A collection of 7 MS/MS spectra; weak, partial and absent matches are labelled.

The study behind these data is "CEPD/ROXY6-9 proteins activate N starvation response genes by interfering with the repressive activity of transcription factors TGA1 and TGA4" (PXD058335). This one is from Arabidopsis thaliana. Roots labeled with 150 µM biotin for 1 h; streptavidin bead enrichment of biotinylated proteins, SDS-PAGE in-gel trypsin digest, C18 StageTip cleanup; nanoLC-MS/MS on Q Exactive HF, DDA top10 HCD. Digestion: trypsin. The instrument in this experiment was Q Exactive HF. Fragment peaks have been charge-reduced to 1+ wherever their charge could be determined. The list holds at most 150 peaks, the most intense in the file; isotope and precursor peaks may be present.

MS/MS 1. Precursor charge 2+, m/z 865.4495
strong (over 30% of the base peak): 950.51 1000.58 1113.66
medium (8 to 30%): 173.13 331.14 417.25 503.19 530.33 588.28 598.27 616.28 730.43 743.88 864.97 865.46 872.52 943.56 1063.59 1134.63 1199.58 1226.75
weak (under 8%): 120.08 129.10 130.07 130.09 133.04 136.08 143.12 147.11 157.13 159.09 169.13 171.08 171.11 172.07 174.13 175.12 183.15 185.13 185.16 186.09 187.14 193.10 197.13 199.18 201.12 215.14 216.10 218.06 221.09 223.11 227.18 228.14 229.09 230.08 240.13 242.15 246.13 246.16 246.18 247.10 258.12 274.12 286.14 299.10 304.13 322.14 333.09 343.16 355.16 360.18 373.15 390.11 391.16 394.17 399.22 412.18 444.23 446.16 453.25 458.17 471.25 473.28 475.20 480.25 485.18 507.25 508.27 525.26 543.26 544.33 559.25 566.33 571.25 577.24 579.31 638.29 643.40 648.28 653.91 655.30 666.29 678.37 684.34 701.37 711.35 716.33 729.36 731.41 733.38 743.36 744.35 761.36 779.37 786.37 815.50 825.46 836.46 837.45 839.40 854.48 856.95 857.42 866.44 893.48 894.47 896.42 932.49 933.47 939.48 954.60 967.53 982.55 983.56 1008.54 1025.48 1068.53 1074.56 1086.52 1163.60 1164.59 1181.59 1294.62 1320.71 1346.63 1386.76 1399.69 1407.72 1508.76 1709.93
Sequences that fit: {"GYTSWAIGYSVANLAR via the M+1 peak": 0.99}
Chemical formula: C79H117N21O23
Theoretical neutral mass: 1727.8631 Da
Cleavages seen: 12 of 15
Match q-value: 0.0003
Identified fragments:
| m/z | ion |
|---|---|
| 950.51 | y9 |
| 1063.59 | y10 |
| 1134.63 | y11 |
| 730.43 | y7 |
| 893.48 | y8 |
| 1320.71 | y12 |
| 648.28 | b6-H2O |
| 136.08 | Y immonium |
| 159.09 | W immonium |
| 391.16 | b4-H2O |
| 473.28 | y4 |
| 175.12 | y1 |
| 221.09 | b2 |
| 322.14 | b3 |
| 1407.72 | y13 |
| 544.33 | y5 |
| 193.10 | a2 |
| 304.13 | b3-H2O |
| 761.36 | b7-H2O |
| 666.29 | b6 |
| 577.24 | b5-H2O |
| 246.16 | y2 |
| 638.29 | a6 |
| 242.15 | AIG internal |
| 779.37 | b7 |
| 933.47 | y9-NH3 |
| 932.49 | y9-H2O |

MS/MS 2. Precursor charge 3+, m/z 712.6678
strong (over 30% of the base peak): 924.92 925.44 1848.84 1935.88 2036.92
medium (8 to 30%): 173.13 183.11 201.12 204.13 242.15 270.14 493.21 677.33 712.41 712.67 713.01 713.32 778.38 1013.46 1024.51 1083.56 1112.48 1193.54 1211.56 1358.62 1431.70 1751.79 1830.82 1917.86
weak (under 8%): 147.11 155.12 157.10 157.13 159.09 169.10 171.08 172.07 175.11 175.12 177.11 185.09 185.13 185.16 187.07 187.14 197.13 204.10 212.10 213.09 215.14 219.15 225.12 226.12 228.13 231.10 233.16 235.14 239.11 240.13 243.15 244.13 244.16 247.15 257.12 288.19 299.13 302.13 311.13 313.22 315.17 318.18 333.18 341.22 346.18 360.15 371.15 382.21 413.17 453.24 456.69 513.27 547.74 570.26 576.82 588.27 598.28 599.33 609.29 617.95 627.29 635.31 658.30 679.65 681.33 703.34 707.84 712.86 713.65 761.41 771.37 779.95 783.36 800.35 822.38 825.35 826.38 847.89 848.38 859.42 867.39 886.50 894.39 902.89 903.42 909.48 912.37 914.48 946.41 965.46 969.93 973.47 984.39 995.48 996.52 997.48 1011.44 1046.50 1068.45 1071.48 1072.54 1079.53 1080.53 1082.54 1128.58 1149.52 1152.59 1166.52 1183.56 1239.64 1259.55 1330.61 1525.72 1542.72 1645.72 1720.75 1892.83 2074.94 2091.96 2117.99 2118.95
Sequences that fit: {"VTSPGEEFDKVFTAIC(+57.02)EGK, carrying a sodium ion in place of a proton (+21.982 Da) at an undetermined site": 0.90}
Identified fragments:
| m/z | ion |
|---|---|
| 1935.88 | y17 |
| 925.44 | y8 |
| 924.92 | y16++ |
| 1848.84 | y16 |
| 2036.92 | y18 |
| 778.38 | y7 |
| 1211.56 | b11 |
| 1917.86 | y17-H2O |
| 270.14 | b3-H2O |
| 1112.48 | b10 |
| 173.13 | a2 |
| 677.33 | y6 |
| 1830.82 | y16-H2O |
| 183.11 | b2-H2O |
| 201.12 | b2 |
| 1751.79 | y15 |
| 493.21 | y4 |
| 712.67 | parent+++ |
| 713.01 | parent+++ iso1 |
| 1193.54 | b11-H2O |
| 204.13 | y2 |
| 1024.51 | y9 |
| 1358.62 | b12 |
| 1183.56 | a11 |
| 185.13 | AI internal |
| 147.11 | y1 |
| 157.13 | AI-CO internal |
| 333.18 | y3 |
| 219.15 | VF-CO internal |
| 588.27 | y5-H2O |
| 867.39 | y15-H2O++ |
| 157.10 | SP-CO internal |
| 984.39 | b9 |
| 315.17 | y3-H2O |
| 847.89 | y14++ |
| 247.15 | VF internal |
| 185.09 | SP internal |
| 679.65 | y18+++ |
| 547.74 | b10-H2O++ |
| 187.07 | GE internal |
| 783.36 | y13++ |
| 244.13 | DK internal |
| 848.38 | y14++ iso1 |
| 371.15 | SPGE internal |

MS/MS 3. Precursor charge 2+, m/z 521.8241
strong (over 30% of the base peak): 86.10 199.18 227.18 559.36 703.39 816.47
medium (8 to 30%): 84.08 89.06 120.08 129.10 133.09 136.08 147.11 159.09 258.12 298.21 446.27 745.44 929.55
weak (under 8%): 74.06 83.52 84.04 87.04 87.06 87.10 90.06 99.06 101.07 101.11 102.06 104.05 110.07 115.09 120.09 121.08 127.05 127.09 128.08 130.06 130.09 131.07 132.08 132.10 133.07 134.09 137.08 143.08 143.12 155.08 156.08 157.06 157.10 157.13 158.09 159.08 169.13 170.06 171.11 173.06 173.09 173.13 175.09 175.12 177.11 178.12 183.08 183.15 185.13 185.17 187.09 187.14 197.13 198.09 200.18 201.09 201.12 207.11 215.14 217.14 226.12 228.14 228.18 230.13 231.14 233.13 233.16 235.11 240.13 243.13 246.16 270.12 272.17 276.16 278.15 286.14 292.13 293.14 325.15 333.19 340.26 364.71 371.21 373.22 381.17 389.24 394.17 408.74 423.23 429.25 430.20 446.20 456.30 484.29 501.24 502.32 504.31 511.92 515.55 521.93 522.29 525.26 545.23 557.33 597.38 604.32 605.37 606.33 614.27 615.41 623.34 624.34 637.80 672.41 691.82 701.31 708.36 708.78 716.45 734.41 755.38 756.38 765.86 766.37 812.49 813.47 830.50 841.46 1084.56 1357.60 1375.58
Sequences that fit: {"ILAWIISAR": 0.99}
Chemical formula: C50H83N13O11
Theoretical neutral mass: 1041.6335 Da
Precursor mass error: +0.1 ppm
Cleavages seen: 8 of 8
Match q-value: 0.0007
Identified fragments:
| m/z | ion |
|---|---|
| 86.10 | L/I immonium |
| 816.47 | y7 |
| 199.18 | a2 |
| 227.18 | b2 |
| 559.36 | y5 |
| 745.44 | y6 |
| 446.27 | y4 |
| 159.09 | W immonium |
| 298.21 | b3 |
| 929.55 | y8 |
| 258.12 | AW internal |
| 175.12 | y1 |
| 371.21 | LAW internal |
| 333.19 | y3 |
| 87.10 | L/I immonium iso1 |
| 228.18 | b2 iso1 |
| 200.18 | a2 iso1 |
| 456.30 | a4 |
| 230.13 | AW-CO internal |
| 484.29 | b4 |
| 364.71 | y6-NH3++ |
| 201.12 | IS internal |
| 408.74 | y7++ |
| 373.22 | y6++ |
| 157.13 | LA-CO internal |
| 185.13 | LA internal |
| 173.13 | IS-CO internal |
| 159.08 | SA internal |
| 246.16 | y2 |
| 429.25 | y4-NH3 |
| 597.38 | b5 |
| 158.09 | y1-NH3 |

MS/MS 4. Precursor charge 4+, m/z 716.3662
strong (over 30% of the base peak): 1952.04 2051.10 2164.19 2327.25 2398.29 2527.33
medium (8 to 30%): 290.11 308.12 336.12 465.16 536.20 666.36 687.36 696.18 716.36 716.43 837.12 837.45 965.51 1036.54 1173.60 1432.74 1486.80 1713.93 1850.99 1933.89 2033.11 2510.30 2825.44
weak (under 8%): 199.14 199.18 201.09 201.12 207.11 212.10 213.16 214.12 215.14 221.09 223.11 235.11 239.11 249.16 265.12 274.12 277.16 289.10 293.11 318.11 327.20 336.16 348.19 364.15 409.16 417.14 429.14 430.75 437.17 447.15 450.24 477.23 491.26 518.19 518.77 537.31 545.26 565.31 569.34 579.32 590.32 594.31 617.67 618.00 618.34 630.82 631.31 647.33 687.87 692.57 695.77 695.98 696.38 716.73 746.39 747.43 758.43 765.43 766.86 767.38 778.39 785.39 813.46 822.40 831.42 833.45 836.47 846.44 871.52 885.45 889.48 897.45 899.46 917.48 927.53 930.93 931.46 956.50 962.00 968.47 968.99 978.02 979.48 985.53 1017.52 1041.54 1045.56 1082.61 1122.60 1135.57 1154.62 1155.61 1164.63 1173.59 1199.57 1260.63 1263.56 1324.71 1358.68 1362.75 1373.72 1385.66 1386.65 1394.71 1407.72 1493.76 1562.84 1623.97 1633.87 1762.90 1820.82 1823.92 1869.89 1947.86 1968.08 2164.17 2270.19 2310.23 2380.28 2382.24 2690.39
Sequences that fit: {"S(+27.99)GYEAYLVTHNLLISHAEAVEAYRK": 0.45, "(+27.99)-SGYEAYLVTHNLLISHAEAVEAYRK": 0.35, "something unlisted": 0.20}
The fragments leave the site open.
Identified fragments (first sequence):
| m/z | ion |
|---|---|
| 2398.29 | y21 |
| 2527.33 | y22 |
| 2327.25 | y20 |
| 1952.04 | y17 |
| 2051.10 | y18 |
| 2164.19 | y19 |
| 308.12 | a3 |
| 336.12 | b3 |
| 1850.99 | y16 |
| 465.16 | b4 |
| 1713.93 | y15 |
| 1036.54 | y9 |
| 2510.30 | y22-NH3 |
| 1486.80 | y13 |
| 965.51 | y8 |
| 687.36 | y12++ |
| 536.20 | b5 |
| 2033.11 | y18-H2O |
| 666.36 | y5 |
| 1173.60 | y10 |
| 630.82 | y11++ |
| 765.43 | y6 |
| 1260.63 | y11 |
| 836.47 | y7 |
| 617.67 | y16+++ |
| 447.15 | b4-H2O |
| 2380.28 | y21-H2O |
| 2310.23 | y20-NH3 |
| 364.15 | YEA internal |
| 348.19 | AYL internal |
| 235.11 | AY internal |
| 293.11 | YE internal |
| 2690.39 | y23 |
| 537.31 | y4 |
| 1082.61 | y19++ |
| 277.16 | YL internal |
| 687.87 | y12++ iso1 |
| 249.16 | YL-CO internal |
| 239.11 | TH internal |
| 201.12 | VT internal |
| 1263.56 | b11 |
| 265.12 | YE-CO internal |
| 518.19 | b5-H2O |
| 207.11 | AY-CO internal |
| 1373.72 | y12 |
| 201.09 | EA internal |
| 318.11 | b3-H2O |
| 213.16 | LV internal |
| 1358.68 | b24++ |
| 477.23 | EAYL internal |
| 518.77 | y9++ |
| 917.48 | y16-NH3++ |
| 437.17 | a4 |
| 221.09 | GY internal |

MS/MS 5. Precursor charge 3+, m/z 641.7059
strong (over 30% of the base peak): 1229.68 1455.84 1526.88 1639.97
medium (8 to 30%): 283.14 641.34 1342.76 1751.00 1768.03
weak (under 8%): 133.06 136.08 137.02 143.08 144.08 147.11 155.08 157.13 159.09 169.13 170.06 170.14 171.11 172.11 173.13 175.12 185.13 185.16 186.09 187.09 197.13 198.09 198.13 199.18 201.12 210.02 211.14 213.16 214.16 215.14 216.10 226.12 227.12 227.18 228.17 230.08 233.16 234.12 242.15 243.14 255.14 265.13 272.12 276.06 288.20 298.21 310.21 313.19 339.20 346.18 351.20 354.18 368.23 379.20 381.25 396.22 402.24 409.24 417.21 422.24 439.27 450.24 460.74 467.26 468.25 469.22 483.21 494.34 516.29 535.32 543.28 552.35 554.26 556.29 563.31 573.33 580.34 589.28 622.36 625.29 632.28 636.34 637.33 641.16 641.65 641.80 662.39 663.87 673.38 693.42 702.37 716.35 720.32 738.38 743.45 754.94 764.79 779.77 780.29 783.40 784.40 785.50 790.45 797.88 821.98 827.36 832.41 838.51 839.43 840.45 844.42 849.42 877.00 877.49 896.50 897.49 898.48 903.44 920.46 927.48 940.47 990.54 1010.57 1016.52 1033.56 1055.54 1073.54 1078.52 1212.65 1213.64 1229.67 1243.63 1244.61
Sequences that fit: {"GPQLALLPVLAFEGANRR via the M+1 peak": 0.99}
Chemical formula: C87H144N26O23
Theoretical neutral mass: 1921.0898 Da
Cleavages seen: 11 of 17
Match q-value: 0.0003
Identified fragments:
| m/z | ion |
|---|---|
| 1526.88 | y14 |
| 1455.84 | y13 |
| 1639.97 | y15 |
| 1229.68 | y11 |
| 1342.76 | y12 |
| 1768.03 | y16 |
| 283.14 | b3 |
| 1751.00 | y16-NH3 |
| 1212.65 | y11-NH3 |
| 155.08 | b2 |
| 226.12 | PQ internal |
| 175.12 | y1 |
| 396.22 | b4 |
| 368.23 | a4 |
| 298.21 | LAL internal |
| 197.13 | PV internal |
| 467.26 | b5 |
| 439.27 | a5 |
| 185.13 | LA internal |
| 573.33 | y5 |
| 199.18 | LL-CO internal |
| 580.34 | b6 |
| 169.13 | PV-CO internal |
| 450.24 | b5-NH3 |
| 832.41 | y7-NH3 |
| 242.15 | QL internal |
| 265.13 | b3-H2O |
| 381.25 | PVLA internal |
| 1033.56 | y9 |
| 227.18 | LL internal |
| 903.44 | y8-NH3 |
| 157.13 | LA-CO internal |
| 339.20 | PQL internal |
| 622.36 | y17+++ |
| 310.21 | LPV internal |
| 255.14 | a3 |
| 313.19 | QLA internal |
| 552.35 | a6 |
| 1016.52 | y9-NH3 |
| 214.16 | QL-CO internal |
| 379.20 | b4-NH3 |
| 211.14 | LP internal |
| 754.94 | y14-H2O++ |
| 227.12 | PQ internal iso1 |
| 460.74 | y8++ |
| 186.09 | AN internal |
| 185.16 | VL-CO internal |
| 213.16 | VL internal |
| 170.14 | PV-CO internal iso1 |

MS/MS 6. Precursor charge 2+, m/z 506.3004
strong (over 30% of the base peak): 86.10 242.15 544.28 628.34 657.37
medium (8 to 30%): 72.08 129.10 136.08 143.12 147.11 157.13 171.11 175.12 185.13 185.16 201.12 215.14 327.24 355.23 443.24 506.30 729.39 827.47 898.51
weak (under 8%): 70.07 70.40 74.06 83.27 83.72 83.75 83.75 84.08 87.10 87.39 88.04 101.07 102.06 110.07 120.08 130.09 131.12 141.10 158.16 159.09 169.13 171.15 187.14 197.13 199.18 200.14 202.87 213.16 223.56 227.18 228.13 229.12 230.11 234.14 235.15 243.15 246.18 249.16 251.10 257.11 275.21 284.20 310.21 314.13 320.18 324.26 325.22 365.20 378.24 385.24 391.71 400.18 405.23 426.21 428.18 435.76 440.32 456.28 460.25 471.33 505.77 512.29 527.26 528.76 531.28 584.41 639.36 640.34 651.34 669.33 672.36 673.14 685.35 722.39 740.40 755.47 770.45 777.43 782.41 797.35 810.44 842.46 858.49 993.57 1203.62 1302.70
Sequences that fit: {"(+27.99)-LDGNLPVKK": 0.70, "something unlisted": 0.30}
Identified fragments:
| m/z | ion |
|---|---|
| 86.10 | L/I immonium |
| 129.10 | y1-H2O |
| 147.11 | y1 |
| 72.08 | V immonium |
| 284.20 | y5-NH3++ |
| 471.33 | y4 |
| 130.09 | y1-NH3 |
| 84.08 | K-NH3 immonium |
| 229.12 | a2 |
| 257.11 | b2 |
| 70.07 | P immonium |
| 378.24 | y7++ |
| 88.04 | D immonium |
| 314.13 | b3 |
| 584.41 | y5 |
| 428.18 | b4 |
| 275.21 | y2 |
| 310.21 | LPV internal |
| 755.47 | y7 |
| 87.10 | L/I immonium iso1 |
| 325.22 | PVK internal |
| 435.76 | y8++ |

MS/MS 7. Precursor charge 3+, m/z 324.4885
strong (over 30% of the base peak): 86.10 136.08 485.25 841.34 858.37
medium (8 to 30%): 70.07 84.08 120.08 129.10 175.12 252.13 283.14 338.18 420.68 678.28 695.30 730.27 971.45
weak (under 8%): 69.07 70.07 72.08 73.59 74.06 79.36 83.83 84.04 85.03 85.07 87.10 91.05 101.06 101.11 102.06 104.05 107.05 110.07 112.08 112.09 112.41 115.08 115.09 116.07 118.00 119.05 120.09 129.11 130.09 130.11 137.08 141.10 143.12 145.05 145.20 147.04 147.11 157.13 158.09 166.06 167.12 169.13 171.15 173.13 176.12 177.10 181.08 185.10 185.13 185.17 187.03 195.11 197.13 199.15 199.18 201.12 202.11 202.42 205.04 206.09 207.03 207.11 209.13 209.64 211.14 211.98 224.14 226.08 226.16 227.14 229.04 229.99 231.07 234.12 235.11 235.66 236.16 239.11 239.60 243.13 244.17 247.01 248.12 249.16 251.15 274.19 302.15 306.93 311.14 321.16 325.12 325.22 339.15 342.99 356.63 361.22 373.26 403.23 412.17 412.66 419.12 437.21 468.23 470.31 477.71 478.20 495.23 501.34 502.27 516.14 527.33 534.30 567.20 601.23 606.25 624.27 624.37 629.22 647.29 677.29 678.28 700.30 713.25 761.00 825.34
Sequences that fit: none found